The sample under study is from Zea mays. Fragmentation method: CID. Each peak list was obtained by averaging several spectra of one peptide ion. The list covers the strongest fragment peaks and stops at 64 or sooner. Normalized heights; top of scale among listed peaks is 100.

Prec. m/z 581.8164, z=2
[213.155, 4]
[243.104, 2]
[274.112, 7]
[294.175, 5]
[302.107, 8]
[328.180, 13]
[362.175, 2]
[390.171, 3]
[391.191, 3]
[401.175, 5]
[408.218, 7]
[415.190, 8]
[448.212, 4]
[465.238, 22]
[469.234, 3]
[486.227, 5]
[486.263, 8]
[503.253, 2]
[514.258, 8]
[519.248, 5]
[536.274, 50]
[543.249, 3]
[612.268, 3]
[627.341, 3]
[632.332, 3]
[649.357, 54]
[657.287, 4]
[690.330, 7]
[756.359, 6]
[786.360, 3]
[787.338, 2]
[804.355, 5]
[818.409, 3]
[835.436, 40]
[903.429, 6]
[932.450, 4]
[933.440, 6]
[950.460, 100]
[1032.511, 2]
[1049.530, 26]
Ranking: {"IVDWLAGNFK": "99%"}
Modifications: none
Calculated monoisotopic mass: 1161.6182 Da
Intensity explained: 90%
Residues the ladder does not order: F9-K10
Peaks accounted for:
  294.175 y2 +FK
  408.218 y3 +N
  465.238 y4 +G
  536.274 y5 +A
  649.357 y6 +L
  835.436 y7 +W
  950.460 y8 +D
  1049.530 y9 +V
  213.155 b2 +IV
  328.180 b3 +D
  514.258 b4 +W
  627.341 b5 +L
  391.191 y3-NH3
  448.212 y4-NH3
  519.248 y5-NH3
  632.332 y6-NH3
  818.409 y7-NH3
  932.450 y8-H2O
  933.440 y8-NH3
  1032.511 y9-NH3
  486.263 a4
  243.104 int. AGN
  274.112 int. DW-CO
  302.107 int. DW
  390.171 int. AGNF
  401.175 int. VDW
  415.190 int. DWL
  486.227 int. DWLA